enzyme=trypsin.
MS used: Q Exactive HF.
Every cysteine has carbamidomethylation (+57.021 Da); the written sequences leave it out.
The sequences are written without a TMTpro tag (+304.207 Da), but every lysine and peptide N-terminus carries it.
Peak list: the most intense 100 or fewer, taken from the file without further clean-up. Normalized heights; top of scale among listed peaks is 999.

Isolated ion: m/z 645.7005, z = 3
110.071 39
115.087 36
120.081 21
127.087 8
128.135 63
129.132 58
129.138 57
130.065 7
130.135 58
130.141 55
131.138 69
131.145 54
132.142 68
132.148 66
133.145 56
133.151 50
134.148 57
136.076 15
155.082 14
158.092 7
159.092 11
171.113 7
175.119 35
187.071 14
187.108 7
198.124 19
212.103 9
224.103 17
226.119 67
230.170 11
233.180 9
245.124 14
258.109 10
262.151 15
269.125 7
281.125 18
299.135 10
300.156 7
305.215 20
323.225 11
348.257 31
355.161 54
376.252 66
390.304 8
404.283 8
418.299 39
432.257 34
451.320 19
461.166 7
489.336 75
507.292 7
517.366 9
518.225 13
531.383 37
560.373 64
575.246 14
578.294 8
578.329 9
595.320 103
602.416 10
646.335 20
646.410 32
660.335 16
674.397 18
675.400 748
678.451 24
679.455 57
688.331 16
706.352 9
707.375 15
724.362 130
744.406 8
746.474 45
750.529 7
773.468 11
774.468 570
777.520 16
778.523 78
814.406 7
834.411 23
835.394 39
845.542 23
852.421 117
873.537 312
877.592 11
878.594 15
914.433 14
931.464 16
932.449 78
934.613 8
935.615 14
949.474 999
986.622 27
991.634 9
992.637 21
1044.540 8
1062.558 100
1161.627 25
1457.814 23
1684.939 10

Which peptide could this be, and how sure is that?
ALADVVIPQEYGISR (prob. 99%)

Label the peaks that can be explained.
[(128.135, "tag reporter"), (129.132, "tag reporter"), (129.138, "tag reporter"), (130.135, "tag reporter"), (130.141, "tag reporter"), (131.138, "tag reporter"), (131.145, "tag reporter"), (132.142, "tag reporter"), (132.148, "tag reporter"), (133.145, "tag reporter"), (133.151, "tag reporter"), (134.148, "tag reporter"), (136.076, "imm(Y)"), (158.092, "y(1)-17"), (171.113, "internal-GI"), (175.119, "y(1)"), (187.071, "internal-AD"), (198.124, "internal-PQ-28"), (226.119, "internal-PQ"), (245.124, "y(2)-17"), (258.109, "internal-QE"), (262.151, "y(2)"), (300.156, "internal-LAD"), (305.215, "intact tag"), (348.257, "a(1)"), (355.161, "internal-PQE"), (376.252, "b(1)"), (432.257, "y(4)"), (489.336, "b(2)"), (518.225, "internal-PQEY"), (560.373, "b(3)"), (575.246, "internal-PQEYG"), (578.294, "y(5)-17"), (595.320, "y(5)"), (675.400, "b(4)"), (688.331, "internal-PQEYGI"), (706.352, "y(6)-18"), (724.362, "y(6)"), (746.474, "a(5)"), (774.468, "b(5)"), (834.411, "y(7)-18"), (835.394, "y(7)-17"), (845.542, "a(6)"), (852.421, "y(7)"), (873.537, "b(6)"), (931.464, "y(8)-18"), (932.449, "y(8)-17"), (949.474, "y(8)"), (986.622, "b(7)"), (1044.540, "y(9)-18"), (1062.558, "y(9)"), (1161.627, "y(10)")]

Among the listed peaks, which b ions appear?
b1, b2, b3, b4, b5, b6 and b7.

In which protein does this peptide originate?
Inositol hexakisphosphate and diphosphoinositol-pentakisphosphate kinase 1 (Ppip5k1, P0C644), residues 768 to 782.

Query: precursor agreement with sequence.
Error in ppm: 0.0 (calculated m/z 645.7005).